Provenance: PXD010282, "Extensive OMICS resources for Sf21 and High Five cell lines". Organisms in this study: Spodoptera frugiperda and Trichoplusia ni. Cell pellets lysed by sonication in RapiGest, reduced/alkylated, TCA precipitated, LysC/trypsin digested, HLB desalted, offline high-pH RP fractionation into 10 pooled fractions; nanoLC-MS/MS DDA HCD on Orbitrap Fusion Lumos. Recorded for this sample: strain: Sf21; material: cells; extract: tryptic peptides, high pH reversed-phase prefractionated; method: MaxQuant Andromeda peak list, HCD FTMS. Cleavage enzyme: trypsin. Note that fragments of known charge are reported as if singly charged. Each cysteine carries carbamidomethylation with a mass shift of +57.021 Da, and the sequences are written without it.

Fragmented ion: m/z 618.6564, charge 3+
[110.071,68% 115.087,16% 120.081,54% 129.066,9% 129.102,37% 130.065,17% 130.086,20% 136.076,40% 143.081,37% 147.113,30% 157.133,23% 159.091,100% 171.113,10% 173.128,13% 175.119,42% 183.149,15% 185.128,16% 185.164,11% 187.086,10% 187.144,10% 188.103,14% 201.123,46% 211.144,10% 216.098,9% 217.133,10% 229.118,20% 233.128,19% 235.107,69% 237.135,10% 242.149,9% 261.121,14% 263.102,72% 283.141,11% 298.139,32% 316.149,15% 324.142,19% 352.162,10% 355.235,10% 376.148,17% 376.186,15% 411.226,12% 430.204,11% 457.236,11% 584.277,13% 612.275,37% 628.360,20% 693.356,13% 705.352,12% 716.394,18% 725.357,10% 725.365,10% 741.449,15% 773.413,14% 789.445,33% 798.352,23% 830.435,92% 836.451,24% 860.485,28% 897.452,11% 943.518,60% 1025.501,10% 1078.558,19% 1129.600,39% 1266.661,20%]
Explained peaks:
175.119: y1 +R
716.394: y6
773.413: y7 +G
830.435: y8 +G
943.518: y9 +L
1129.600: y10 +W
1266.661: y11 +H
211.144: b2 +LP
725.365: b6
183.149: a2
352.162: internal DVH
376.148: internal PYD
612.275: internal PYDVH
798.352: internal PYDVHW
110.071: imm. H
136.076: imm. Y
159.091: imm. W
Leading candidate: LPYDVHWLGGPTTIER
P(correct): 99%
PTMs: none
Chemical formula: C86H128N22O24
Precursor error: +0.1 ppm
Matched intensity: 39%
Bonds covered: 8 of 15
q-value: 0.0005
Measured neutral mass: 1852.947 Da
Residues whose order the peaks leave open: L1-P2, Y3-V5, P11-E15